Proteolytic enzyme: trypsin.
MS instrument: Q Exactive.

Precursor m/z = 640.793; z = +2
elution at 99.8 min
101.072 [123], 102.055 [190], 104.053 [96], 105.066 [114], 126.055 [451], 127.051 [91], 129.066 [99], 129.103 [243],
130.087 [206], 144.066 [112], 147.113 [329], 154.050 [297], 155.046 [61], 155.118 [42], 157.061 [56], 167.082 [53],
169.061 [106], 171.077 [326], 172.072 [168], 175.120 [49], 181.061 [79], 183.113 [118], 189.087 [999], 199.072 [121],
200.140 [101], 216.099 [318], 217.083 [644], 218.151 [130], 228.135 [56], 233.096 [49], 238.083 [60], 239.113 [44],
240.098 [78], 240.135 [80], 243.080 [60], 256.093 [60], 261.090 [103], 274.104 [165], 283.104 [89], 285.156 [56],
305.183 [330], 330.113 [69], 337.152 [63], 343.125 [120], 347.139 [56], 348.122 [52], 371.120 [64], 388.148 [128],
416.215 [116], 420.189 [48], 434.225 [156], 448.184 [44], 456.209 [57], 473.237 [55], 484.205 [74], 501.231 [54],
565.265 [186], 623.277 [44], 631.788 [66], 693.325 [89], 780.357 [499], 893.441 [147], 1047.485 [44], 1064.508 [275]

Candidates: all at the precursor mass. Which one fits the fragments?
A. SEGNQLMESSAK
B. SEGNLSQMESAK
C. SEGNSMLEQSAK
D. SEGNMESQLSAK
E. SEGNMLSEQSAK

B

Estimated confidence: 99%
Peak assignments: 101.072: imm Q, 102.055: imm E, 104.053: imm M, 129.103: y1-H2O, 130.087: y1-NH3, 147.113: y1, 172.072: GN internal, 189.087: a2, 199.072: b2-H2O, 200.140: y2-H2O, 216.099: SQ internal, 217.083: b2, 218.151: y2, 228.135: NL internal, 233.096: ME-CO internal, 243.080: ME-H2O internal, 256.093: b3-H2O, 261.090: ME internal, 274.104: b3, 285.156: GNL internal, 305.183: y3, 330.113: MES-H2O internal, 347.139: SQM internal, 348.122: MES internal, 371.120: b4-NH3, 388.148: b4, 416.215: y4-H2O, 434.225: y4, 473.237: a5, 484.205: b5-NH3, 501.231: b5, 565.265: y5, 631.788: prec-H2O(2+), 693.325: y6, 780.357: y7, 893.441: y8, 1047.485: y10-NH3, 1064.508: y10